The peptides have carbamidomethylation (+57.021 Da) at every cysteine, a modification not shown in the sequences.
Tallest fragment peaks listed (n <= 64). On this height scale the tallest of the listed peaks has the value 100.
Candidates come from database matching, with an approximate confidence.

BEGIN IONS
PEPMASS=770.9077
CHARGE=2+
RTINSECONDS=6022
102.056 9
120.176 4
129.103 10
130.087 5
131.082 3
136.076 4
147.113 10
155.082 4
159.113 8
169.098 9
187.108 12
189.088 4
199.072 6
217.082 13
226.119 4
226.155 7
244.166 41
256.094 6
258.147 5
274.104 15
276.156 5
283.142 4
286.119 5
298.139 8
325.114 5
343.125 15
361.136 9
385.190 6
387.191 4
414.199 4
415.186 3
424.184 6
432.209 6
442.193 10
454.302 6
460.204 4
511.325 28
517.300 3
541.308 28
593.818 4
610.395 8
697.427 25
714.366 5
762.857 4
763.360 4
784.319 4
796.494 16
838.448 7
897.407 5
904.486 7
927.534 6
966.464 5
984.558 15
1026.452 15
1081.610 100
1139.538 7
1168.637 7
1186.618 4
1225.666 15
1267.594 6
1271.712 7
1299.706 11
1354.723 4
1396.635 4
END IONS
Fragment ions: 1081.610 y11; 244.166 y2; 541.308 y11++; 511.325 y5; 697.427 y7; 796.494 y8; 984.558 y10; 1225.666 y13; 274.104 internal SEG; 217.082 internal SE; 187.108 b2; 147.113 y1; 442.193 b5-H2O; 129.103 y1-H2O; 169.098 b2-H2O; 102.056 imm(E); 361.136 internal SEGS; 159.113 a2; 298.139 b3-H2O; 610.395 y6; 1168.637 y12; 226.155 y2-H2O; 927.534 y9; 256.094 internal SEG-H2O; 454.302 y4; 385.190 internal PGMV; 432.209 a5; 199.072 internal SE-H2O; 130.087 y1-NH3; 155.082 internal PG; 460.204 b5; 189.088 internal SE-CO
Ranked matches:
* VSEGSPGMVSVGPLPK [99%]
Formula: C67H113N17O22S
Precursor mass error: +2.7 ppm
Intensity explained: 72%
Backbone bonds with an ion: 13 of 15
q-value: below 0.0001
Taxon: Homo sapiens
Likely interfering peptide: DRYDSFIELQEK, charge 2, m/z 771.88; its peaks: 276.156 y2; 517.300 y4; 897.407 b7; 1026.452 b8; 1139.538 b9; 1267.594 b10; 1396.635 b11

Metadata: The origin of the sample is Homo sapiens. Experimental condition: material: brain tissue; clinical group: idiopathic Parkinson's disease. The proteins had been digested by trypsin. The instrument in this experiment was Q Exactive HF; ions were fragmented by HCD.